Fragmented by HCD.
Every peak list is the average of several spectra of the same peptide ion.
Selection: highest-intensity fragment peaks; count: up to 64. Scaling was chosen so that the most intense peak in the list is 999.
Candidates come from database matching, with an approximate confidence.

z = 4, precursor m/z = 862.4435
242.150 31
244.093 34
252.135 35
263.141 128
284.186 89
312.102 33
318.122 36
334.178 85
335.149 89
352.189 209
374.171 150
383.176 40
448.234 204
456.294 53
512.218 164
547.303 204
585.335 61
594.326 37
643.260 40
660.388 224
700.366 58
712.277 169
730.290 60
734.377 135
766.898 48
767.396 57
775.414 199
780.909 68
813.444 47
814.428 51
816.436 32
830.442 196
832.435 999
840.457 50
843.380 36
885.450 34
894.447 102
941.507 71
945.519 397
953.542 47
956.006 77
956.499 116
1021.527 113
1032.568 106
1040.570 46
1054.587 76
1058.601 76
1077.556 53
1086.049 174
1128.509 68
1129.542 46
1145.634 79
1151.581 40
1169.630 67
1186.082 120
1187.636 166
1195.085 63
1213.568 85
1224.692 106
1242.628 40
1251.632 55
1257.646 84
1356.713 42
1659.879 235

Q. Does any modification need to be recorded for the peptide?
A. Reportable modification: yes; carbamidomethylation on C30.

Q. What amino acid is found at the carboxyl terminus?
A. Arginine (R).

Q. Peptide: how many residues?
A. The peptide has 31 residues.

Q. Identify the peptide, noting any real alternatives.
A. {"GKDKPTNVLSFPFEVPPGMEMSLLGDLVIC[Carbamidomethyl]R": 0.99}

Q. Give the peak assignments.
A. 335.149: y2; 448.234: y3; 547.303: y4; 660.388: y5; 775.414: y6; 832.435: y7; 945.519: y8; 1058.601: y9; 1145.634: y10; 894.447: y16^2; 840.457: b8; 953.542: b9; 1040.570: b10; 1187.636: b11; 594.326: b11^2; 780.909: b14^2; 1659.879: b15; 830.442: b15^2; 956.006: b18^2; 1021.527: b19^2; 1086.049: b20^2; 1195.085: b22^2; 1251.632: b23^2; 318.122: y2-NH3; 814.428: y7-H2O; 885.450: y16-H2O^2; 1169.630: b11-H2O; 1186.082: b22-H2O^2; 1242.628: b23-H2O^2; 252.135: internal PPG; 374.171: internal PFE; 383.176: internal PPGM; 512.218: internal PPGME; 643.260: internal PPGMEM; 956.499: b18^2 13C

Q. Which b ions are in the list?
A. b8, b9, b10, b11, b14, b15, b18, b19, b20, b22 and b23.

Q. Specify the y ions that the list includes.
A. y2, y3, y4, y5, y6, y7, y8, y9, y10 and y16.

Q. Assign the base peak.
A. At m/z 832.435 the ion is y7, which denotes the last 7 residues (GDLVICR), charge 1+.

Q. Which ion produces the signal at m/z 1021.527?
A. At m/z 1021.527: b19^2, corresponding to the first 19 residues (GKDKPTNVLSFPFEVPPGM), charge 2+.